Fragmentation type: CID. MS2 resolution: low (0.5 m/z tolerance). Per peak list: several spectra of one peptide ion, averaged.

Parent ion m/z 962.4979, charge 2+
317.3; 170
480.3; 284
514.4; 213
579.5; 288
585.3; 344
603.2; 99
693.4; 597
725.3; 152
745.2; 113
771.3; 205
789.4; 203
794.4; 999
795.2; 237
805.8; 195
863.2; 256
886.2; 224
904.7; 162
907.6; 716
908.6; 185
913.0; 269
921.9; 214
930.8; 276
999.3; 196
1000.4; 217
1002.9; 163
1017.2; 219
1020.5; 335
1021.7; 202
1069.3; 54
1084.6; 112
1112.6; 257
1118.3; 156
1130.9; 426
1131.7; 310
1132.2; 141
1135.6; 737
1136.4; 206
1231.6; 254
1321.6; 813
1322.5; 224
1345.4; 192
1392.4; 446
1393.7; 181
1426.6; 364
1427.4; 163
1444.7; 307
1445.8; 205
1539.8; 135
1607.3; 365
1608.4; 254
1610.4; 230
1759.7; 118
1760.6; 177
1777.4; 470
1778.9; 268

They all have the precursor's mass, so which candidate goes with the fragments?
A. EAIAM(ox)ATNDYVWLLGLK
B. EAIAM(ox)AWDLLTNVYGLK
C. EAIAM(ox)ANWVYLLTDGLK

B, EAIAM(ox)AWDLLTNVYGLK.

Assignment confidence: confident, 99%
Assigned peaks:
ion	m/z
y3	317.3
y4	480.3
y5	579.5
b6-H2O	585.3
b6	603.2
y6	693.4
b7-H2O	771.3
b7	789.4
y7	794.4
y14++	805.8
b8-H2O	886.2
y8	907.6
y8 iso1	908.6
b9-H2O	999.3
b9	1017.2
y9	1020.5
b10-H2O	1112.6
y10	1135.6
y10 iso1	1136.4
b11	1231.6
y11	1321.6
y11 iso1	1322.5
b12	1345.4
y12	1392.4
b13-H2O	1426.6
b13-H2O iso1	1427.4
b13	1444.7
b13 iso1	1445.8
y13	1539.8
b16-H2O	1759.7